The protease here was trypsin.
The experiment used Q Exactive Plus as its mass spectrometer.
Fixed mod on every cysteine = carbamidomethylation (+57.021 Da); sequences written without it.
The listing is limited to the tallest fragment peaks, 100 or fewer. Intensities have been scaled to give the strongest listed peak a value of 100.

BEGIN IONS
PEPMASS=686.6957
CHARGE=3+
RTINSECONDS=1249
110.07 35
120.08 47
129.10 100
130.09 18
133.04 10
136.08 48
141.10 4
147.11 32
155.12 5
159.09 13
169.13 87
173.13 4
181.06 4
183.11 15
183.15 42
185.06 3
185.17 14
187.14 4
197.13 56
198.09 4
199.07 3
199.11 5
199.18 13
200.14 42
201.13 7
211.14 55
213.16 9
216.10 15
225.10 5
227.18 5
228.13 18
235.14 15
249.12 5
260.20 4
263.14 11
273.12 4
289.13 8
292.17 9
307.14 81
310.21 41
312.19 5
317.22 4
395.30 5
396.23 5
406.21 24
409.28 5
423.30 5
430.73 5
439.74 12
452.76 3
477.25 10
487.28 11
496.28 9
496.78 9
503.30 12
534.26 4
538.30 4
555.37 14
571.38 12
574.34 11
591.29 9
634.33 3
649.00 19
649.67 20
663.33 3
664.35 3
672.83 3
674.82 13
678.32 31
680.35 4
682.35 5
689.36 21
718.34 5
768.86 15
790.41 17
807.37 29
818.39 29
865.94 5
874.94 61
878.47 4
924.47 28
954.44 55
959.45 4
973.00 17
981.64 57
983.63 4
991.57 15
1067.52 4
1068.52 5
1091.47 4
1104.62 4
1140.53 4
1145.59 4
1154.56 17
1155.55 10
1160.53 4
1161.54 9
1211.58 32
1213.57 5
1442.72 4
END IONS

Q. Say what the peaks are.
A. 110.07 imm. H, 120.08 imm. F, 129.10 y1-H2O, 130.09 y1-NH3, 133.04 imm. C(cam), 147.11 y1, 169.13 int. PV-CO, 173.13 int. VT-CO, 183.11 int. VT-H2O, 183.15 a2, 185.17 int. VL-CO, 197.13 int. PV, 201.13 int. VT, 211.14 b2, 213.16 int. VL, 225.10 int. SH, 273.12 int. SNA, 289.13 y2-H2O, 307.14 y2, 310.21 b3, 395.30 a4, 406.21 y3, 409.28 int. PVLV, 423.30 b4, 452.76 b9^2, 477.25 y4, 487.28 b10-H2O^2, 496.28 b10^2, 496.78 b10^2 isotope, 591.29 y5, 649.00 y18^3, 674.82 y12^2, 678.32 y6, 718.34 y13^2, 768.86 y14^2, 807.37 y7, 818.39 y15^2, 865.94 y16-H2O^2, 874.94 y16^2, 924.47 y17^2, 954.44 y8, 973.00 y18^2, 991.57 b10, 1067.52 y9, 1068.52 y9 isotope, 1154.56 y10, 1211.58 y11

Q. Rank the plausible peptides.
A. LPVLVTSHGSIFESNAVCK, 0.99